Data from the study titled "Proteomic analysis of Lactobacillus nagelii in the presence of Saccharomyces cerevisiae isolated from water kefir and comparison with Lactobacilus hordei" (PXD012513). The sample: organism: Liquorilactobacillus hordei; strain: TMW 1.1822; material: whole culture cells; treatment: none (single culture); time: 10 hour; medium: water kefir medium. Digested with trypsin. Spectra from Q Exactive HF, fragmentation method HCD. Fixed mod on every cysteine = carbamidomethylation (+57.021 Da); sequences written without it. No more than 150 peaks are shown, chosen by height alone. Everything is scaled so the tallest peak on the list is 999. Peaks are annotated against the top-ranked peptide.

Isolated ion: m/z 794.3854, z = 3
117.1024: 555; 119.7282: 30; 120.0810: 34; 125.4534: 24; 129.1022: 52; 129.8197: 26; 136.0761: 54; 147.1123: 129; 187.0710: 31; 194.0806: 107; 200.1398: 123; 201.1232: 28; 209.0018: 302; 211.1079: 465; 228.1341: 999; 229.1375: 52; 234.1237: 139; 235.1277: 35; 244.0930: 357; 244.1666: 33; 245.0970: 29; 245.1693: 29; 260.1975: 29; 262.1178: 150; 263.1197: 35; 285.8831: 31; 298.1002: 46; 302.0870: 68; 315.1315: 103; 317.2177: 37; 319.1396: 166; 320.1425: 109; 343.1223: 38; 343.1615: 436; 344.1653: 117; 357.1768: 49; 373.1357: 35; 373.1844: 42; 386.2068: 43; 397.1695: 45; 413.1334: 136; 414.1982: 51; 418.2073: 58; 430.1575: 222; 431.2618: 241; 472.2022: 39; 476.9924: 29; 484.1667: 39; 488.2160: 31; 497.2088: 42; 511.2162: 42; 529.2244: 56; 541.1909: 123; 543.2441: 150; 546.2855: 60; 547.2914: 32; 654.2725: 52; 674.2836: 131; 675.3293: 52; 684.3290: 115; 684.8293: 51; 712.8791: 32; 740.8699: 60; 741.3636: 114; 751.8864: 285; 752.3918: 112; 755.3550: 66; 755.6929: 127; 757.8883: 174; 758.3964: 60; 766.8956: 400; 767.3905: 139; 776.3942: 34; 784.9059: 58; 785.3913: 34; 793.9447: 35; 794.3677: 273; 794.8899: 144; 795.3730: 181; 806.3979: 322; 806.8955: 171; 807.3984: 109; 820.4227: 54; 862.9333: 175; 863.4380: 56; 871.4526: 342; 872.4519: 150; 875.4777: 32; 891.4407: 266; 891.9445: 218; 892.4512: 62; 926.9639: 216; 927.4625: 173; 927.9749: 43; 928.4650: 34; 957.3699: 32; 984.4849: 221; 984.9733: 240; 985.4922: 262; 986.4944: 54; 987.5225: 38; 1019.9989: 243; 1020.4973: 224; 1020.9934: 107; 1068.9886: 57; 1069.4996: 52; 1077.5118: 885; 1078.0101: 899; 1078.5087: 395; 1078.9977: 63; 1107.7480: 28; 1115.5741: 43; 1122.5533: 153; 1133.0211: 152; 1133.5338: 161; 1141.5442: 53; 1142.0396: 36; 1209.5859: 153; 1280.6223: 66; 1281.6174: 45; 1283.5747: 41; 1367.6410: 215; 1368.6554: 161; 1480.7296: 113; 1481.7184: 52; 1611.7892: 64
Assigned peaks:
ion	m/z
y1 +K	147.1123
y2 +I	260.1975
y3 +G	317.2177
y4 +N	431.2618
y5 +D	546.2855
y6 +E	675.3293
y8 +PV	871.4526
y9 +N	985.4922
y10 +H	1122.5533
y11 +S	1209.5859
y12 +A	1280.6223
y13 +S	1367.6410
y13 2+	684.3290
y14 +I	1480.7296
y14 2+	740.8699
y15 +M	1611.7892
y15 2+	806.3979
y16 2+ +I	862.9333
y17 2+ +G	891.4407
y18 2+ +A	926.9639
y19 2+ +D	984.4849
y20 2+ +A	1019.9989
y21 2+ +D	1077.5118
y22 2+ +Q	1141.5442
b2 +VQ	228.1341
b3 +D	343.1615
b4 +A	414.1982
b5 +D	529.2244
y1-H2O	129.1022
y21-NH3 2+	1068.9886
y22-NH3 2+	1133.0211
b2-NH3	211.1079
b4-NH3	397.1695
b5-H2O	511.2162
a2	200.1398
int(DA)	187.0710
int(IS)	201.1232
int(QD)	244.0930
int(QDA)	315.1315
int(DAGI)	357.1768
int(DADA)	373.1357
int(QDAD)	430.1575
b2 isotope	229.1375
int(QD) isotope	245.0970
b3 isotope	344.1653
y5 isotope	547.2914
y13 2+ isotope	684.8293
y15 2+ isotope	806.8955
y15 2+ 2nd isotope	807.3984
y16 2+ isotope	863.4380
y8 isotope	872.4519
y17 2+ isotope	891.9445
y17 2+ 2nd isotope	892.4512
y18 2+ isotope	927.4625
y9 isotope	986.4944
y20 2+ isotope	1020.4973
y20 2+ 2nd isotope	1020.9934
y21-NH3 2+ isotope	1069.4996
y21 2+ isotope	1078.0101
y21 2+ 2nd isotope	1078.5087
y22 2+ isotope	1142.0396
y12 isotope	1281.6174
y13 isotope	1368.6554
Likeliest peptide: VQDADAGIMISASHNPVEDNGIK (prob. 99%)
PTMs: none | Explained intensity: 64% | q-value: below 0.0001 | Precursor neutral mass: 2380.134 Da | Order not fixed by the main ion series: P16-V17